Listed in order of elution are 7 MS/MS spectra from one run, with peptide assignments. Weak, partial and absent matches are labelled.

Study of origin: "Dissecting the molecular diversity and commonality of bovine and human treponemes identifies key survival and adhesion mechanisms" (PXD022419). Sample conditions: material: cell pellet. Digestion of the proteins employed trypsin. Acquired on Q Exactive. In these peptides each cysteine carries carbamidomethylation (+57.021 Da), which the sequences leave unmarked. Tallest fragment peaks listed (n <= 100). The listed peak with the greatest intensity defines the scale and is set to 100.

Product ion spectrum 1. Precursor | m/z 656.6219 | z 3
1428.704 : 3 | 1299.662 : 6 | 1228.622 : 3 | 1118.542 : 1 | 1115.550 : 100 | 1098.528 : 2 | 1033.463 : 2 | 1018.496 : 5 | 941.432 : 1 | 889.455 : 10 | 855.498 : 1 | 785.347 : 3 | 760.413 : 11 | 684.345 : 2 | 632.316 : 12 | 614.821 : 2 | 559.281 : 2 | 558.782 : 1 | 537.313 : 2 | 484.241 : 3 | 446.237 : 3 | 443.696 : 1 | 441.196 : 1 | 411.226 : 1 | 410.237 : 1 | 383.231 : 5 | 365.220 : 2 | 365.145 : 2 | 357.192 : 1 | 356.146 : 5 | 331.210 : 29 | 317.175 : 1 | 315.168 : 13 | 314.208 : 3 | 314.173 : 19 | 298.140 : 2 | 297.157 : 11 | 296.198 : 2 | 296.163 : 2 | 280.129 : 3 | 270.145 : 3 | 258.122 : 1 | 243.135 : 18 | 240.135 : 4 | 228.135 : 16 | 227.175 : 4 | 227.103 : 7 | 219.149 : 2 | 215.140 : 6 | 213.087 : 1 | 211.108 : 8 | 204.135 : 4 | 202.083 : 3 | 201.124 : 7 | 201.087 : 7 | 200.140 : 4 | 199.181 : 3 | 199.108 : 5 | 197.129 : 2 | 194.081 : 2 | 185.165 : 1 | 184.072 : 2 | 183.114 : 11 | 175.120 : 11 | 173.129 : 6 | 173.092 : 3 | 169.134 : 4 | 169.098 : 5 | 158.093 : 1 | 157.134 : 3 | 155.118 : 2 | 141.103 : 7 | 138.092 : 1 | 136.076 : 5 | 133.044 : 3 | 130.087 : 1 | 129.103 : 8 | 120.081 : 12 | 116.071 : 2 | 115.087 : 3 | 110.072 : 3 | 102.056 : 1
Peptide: FVGDVCPCGYEFQFSR
Probability: 0.60
Could also be: none
Measured neutral mass: 1966.844 Da
Fragment assignments: 175.12 [y1 +R], 684.35 [y5], 1033.46 [y8 +GYE], 158.09 [y1-NH3], 219.15 [a2], 102.06 [Imm-E], 120.08 [Imm-F], 133.04 [Imm-C(cam)], 136.08 [Imm-Y]
Probably co-isolated: LNSLLEALPEEKWDGVR, charge 3, m/z 657.02; its peaks: 228.14 [b2], 315.17 [b3], 331.21 [y3], 446.24 [y4], 632.32 [y5], 760.41 [y6], 889.46 [y7], 1018.50 [y8], 1115.55 [y9], 1299.66 [y11], 1428.70 [y12]

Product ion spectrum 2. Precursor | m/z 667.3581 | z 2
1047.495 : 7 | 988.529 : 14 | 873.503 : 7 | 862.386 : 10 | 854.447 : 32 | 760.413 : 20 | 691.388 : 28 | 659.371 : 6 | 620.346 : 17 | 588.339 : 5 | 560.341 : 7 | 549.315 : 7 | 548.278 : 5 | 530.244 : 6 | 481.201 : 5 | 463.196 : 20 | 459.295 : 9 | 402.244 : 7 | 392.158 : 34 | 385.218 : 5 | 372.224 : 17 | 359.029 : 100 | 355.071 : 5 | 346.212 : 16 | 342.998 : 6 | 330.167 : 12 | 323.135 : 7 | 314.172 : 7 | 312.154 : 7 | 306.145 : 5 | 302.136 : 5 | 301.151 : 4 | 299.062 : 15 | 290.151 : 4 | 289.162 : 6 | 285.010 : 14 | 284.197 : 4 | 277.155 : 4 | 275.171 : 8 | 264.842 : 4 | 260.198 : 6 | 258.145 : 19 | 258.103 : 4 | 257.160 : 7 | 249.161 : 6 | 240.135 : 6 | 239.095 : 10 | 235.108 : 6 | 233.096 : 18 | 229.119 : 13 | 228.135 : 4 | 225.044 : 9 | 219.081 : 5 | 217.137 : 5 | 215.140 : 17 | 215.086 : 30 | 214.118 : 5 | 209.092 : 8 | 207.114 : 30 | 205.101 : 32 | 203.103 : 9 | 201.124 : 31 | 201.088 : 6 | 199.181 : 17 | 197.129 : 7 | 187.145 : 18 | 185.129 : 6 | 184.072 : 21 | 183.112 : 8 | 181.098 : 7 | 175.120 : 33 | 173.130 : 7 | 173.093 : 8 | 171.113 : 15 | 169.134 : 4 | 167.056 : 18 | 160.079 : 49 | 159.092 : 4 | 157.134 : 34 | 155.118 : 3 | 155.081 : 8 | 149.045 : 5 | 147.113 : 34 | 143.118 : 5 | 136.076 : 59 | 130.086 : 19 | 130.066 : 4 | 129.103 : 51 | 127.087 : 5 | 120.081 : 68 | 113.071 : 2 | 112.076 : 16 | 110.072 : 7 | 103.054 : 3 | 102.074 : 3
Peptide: MTLDLTAELAQK
Probability: 0.99
Could also be: none
Modifications: none | From protein: Lipoprotein (HMPREF9195_00857, A0AA87NMN1) | Measured neutral mass: 1332.702 Da
Fragment assignments: 147.11 [y1 +K], 275.17 [y2 +Q], 346.21 [y3 +A], 459.30 [y4 +L], 588.34 [y5 +E], 659.37 [y6 +A], 760.41 [y7 +T], 873.50 [y8 +L], 988.53 [y9 +D], 233.10 [b2 +MT], 129.10 [y1-H2O], 130.09 [y1-NH3], 257.16 [y2-H2O], 258.15 [y2-NH3], 215.09 [b2-H2O], 205.10 [a2]

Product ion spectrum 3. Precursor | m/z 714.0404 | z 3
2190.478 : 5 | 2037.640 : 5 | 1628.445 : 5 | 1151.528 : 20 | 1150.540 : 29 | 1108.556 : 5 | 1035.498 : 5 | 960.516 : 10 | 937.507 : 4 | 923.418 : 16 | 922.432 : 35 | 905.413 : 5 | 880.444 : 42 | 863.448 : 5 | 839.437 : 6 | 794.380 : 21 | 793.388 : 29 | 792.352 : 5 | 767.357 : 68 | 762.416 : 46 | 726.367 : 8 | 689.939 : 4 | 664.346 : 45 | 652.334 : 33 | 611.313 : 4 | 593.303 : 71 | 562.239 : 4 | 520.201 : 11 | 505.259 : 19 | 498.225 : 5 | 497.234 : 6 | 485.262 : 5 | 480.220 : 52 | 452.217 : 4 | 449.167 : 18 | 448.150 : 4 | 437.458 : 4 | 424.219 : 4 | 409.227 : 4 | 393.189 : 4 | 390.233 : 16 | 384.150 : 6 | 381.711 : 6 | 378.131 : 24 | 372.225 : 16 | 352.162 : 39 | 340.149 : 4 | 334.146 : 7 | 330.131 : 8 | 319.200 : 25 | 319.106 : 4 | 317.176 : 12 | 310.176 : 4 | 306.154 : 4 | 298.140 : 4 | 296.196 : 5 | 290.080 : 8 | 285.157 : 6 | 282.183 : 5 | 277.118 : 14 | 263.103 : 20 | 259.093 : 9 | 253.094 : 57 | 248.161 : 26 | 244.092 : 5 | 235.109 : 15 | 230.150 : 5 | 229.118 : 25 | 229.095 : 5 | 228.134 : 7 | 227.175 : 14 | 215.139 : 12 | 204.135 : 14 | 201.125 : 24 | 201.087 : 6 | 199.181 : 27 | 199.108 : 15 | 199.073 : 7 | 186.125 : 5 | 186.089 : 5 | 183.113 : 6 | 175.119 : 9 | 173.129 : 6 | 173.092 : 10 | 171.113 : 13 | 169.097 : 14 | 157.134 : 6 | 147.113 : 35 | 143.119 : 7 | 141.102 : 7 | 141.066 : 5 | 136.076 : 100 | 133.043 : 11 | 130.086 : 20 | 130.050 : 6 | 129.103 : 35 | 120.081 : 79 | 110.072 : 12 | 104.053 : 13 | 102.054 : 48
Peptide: IDNATLIFEYPTPALGNYK
Probability: 0.90
Could also be: none
Modifications: none | From protein: Uncharacterized protein (HMPREF9195_00874, A0AA87NN72) | Measured neutral mass: 2139.099 Da
Fragment assignments: 147.11 [y1 +K], 310.18 [y2 +Y], 424.22 [y3 +N], 762.42 [y7], 381.71 [y7^2], 960.52 [y9 +PT], 229.12 [b2 +ID], 129.10 [y1-H2O], 130.09 [y1-NH3], 497.23 [b5-H2O], 498.23 [b5-NH3], 201.13 [a2], 282.18 [int(PAL)], 285.16 [int(LGN)], 102.05 [Imm-E], 120.08 [Imm-F], 136.08 [Imm-Y]
Probably co-isolated: DHVQLAEELDLIDFDAATK, charge 3, m/z 715.03; its peaks: 248.16 [y2], 253.09 [b2], 319.20 [y3], 352.16 [b3], 390.23 [y4], 480.22 [b4], 505.26 [y5], 593.30 [b5], 652.33 [y6], 664.35 [b6], 767.36 [y7], 793.39 [b7], 880.44 [y8], 922.43 [b8], 1108.56 [y10], 1150.54 [b10]

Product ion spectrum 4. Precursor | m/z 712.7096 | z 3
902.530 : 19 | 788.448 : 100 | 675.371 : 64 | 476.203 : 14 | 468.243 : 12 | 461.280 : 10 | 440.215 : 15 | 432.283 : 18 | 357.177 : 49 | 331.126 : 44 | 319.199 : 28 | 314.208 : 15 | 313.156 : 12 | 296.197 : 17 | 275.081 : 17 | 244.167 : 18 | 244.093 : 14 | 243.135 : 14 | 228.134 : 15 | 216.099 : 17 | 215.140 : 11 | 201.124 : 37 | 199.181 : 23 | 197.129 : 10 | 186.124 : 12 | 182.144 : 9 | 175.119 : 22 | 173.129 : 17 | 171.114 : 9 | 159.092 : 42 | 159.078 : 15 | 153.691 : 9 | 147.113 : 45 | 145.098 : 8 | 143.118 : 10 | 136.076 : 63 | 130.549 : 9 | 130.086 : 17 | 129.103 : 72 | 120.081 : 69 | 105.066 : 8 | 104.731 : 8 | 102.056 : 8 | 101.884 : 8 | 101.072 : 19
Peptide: LSLFCNVSQDAIIENLTAK
Probability: 0.90
Could also be: none
Modifications: only the fixed ones | From protein: CTP synthase (pyrG, A0AA87NRH1) | Measured neutral mass: 2135.107 Da
Fragment assignments: 147.11 [y1 +K], 319.20 [y3 +TA], 432.28 [y4 +L], 675.37 [y6 +EN], 788.45 [y7 +I], 201.12 [b2 +LS], 314.21 [b3 +L], 461.28 [b4 +F], 129.10 [y1-H2O], 130.09 [y1-NH3], 296.20 [b3-H2O], 173.13 [a2], 197.13 [int(LT-H2O)], 215.14 [int(LT)], 216.10 [int(SQ)], 228.13 [int(NL)], 243.14 [int(IE)], 244.09 [int(QD)], 275.08 [int(CN)], 331.13 [int(SQD)], 357.18 [int(IEN)], 101.07 [Imm-Q], 102.06 [Imm-E], 120.08 [Imm-F]

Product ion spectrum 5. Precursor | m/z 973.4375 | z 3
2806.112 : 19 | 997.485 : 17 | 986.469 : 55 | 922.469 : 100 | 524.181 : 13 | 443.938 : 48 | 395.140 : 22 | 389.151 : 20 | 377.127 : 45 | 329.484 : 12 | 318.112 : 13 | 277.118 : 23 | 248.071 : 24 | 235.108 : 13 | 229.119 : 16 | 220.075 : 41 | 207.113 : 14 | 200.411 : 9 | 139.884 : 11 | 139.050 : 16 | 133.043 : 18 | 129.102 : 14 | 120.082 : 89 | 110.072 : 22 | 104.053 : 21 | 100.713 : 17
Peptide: CSFEVAAMDLGMGSTFLDPVSSQM[+15.9949]GHK
Probability: 0.60
Could also be: none
Measured neutral mass: 2917.291 Da
Fragment assignments: 986.47 [y9], 248.07 [b2 +CS], 395.14 [b3 +F], 524.18 [b4 +E], 129.10 [y1-H2O], 922.47 [y9-CH4SO], 377.13 [b3-H2O], 133.04 [a1], 220.08 [a2], 207.11 [int(SF-CO)], 229.12 [int(EV)], 235.11 [int(SF)], 277.12 [int(FE)], 318.11 [int(AMD)], 389.15 [int(AAMD)], 104.05 [Imm-M], 110.07 [Imm-H], 120.08 [Imm-F]

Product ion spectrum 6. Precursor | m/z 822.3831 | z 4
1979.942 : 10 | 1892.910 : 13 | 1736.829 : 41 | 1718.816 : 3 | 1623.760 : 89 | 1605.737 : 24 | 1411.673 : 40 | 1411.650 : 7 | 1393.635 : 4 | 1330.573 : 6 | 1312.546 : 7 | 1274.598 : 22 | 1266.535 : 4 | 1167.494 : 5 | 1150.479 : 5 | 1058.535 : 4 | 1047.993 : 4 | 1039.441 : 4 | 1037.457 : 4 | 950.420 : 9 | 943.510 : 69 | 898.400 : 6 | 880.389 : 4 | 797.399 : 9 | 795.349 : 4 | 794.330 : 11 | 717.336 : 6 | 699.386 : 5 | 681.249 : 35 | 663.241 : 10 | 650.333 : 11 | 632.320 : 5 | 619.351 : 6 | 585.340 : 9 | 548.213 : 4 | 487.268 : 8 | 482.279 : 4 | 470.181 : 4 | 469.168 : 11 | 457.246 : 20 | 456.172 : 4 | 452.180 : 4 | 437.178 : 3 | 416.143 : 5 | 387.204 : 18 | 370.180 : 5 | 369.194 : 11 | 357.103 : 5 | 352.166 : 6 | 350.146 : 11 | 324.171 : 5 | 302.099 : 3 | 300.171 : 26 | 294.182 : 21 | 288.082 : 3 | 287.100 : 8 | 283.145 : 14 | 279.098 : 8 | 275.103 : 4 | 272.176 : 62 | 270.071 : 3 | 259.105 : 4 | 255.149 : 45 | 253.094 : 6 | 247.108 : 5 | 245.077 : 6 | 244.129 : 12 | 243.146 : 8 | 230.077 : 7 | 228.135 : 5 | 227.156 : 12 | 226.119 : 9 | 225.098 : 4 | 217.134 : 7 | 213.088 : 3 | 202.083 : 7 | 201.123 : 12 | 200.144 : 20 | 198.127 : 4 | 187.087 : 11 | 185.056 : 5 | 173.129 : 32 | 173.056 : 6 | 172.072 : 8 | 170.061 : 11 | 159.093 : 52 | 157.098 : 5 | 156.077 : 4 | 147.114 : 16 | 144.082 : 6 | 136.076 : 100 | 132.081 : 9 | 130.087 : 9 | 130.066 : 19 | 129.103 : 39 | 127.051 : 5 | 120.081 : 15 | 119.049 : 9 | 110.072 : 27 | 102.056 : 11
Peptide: WLSLNGDEYDNSGVLPDHSEDPFNKYFK
Probability: 0.99
Could also be: none
Modifications: none | From protein: Lipoprotein (HMPREF9195_01444, A0AA87NQL0) | Measured neutral mass: 3285.503 Da
Fragment assignments: 147.11 [y1 +K], 294.18 [y2 +F], 457.25 [y3 +Y], 585.34 [y4 +K], 699.39 [y5 +N], 943.51 [y7 +PF], 1058.54 [y8 +D], 1274.60 [y10 +SE], 1411.67 [y11 +H], 1623.76 [y13 +PD], 1736.83 [y14 +L], 1892.91 [y16 +GV], 1979.94 [y17 +S], 300.17 [b2 +WL], 387.20 [b3 +S], 129.10 [y1-H2O], 130.09 [y1-NH3], 1605.74 [y13-H2O], 1718.82 [y14-H2O], 369.19 [b3-H2O], 482.28 [b4-H2O], 898.40 [b8-NH3], 272.18 [a2], 157.10 [int(GV)], 172.07 [int(NG)], 173.06 [int(GD)], 173.13 [int(LS-CO)], 201.12 [int(LS)], 202.08 [int(NS)], 213.09 [int(PD)], 225.10 [int(HS)], 226.12 [int(SGV-H2O)], 228.14 [int(LN)], 230.08 [int(DN)], 243.15 [int(NK)], 244.13 [int(SGV)], 245.08 [int(DE)], 253.09 [int(DH)], 259.11 [int(NSG)], 279.10 [int(YD)], 287.10 [int(NGD)], 302.10 [int(GDE)], 350.15 [int(PDH)], 416.14 [int(NGDE)], 437.18 [int(PDHS)], 469.17 [int(DHSE)], 487.27 [int(PFNK)], 650.33 [int(PFNKY)], 681.25 [int(PDHSED)], 797.40 [int(PFNKYF)], 102.06 [Imm-E], 110.07 [Imm-H], 120.08 [Imm-F], 136.08 [Imm-Y], 159.09 [Imm-W]

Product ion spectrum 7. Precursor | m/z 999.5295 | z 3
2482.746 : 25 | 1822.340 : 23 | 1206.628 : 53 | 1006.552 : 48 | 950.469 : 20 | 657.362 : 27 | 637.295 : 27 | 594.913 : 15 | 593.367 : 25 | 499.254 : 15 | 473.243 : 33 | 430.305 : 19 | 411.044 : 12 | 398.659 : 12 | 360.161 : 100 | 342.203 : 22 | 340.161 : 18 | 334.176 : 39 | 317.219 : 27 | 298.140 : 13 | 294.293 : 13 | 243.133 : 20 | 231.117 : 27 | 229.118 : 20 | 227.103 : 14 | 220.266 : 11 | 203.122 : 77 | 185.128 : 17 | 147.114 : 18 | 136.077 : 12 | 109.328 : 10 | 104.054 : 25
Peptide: MVELLAPAGNPEALEAAIAEGADAVYLGLK
Probability: 0.90
Could also be: none
Modifications: none | From protein: Peptidase U32 collagenase domain-containing protein (HMPREF9195_00676, A0AA87TFD5) | Measured neutral mass: 2995.567 Da
Fragment assignments: 147.11 [y1 +K], 317.22 [y3 +GL], 430.31 [y4 +L], 593.37 [y5 +Y], 1006.55 [y10], 1206.63 [y12 +AE], 231.12 [b2 +MV], 360.16 [b3 +E], 473.24 [b4 +L], 657.36 [b6 +LA], 203.12 [a2], 185.13 [int(LA)], 227.10 [int(PE)], 229.12 [int(VE)], 243.13 [int(EL)], 298.14 [int(PEA)], 334.18 [int(AVY)], 340.16 [int(PAGN)], 342.20 [int(VEL)], 104.05 [Imm-M], 136.08 [Imm-Y]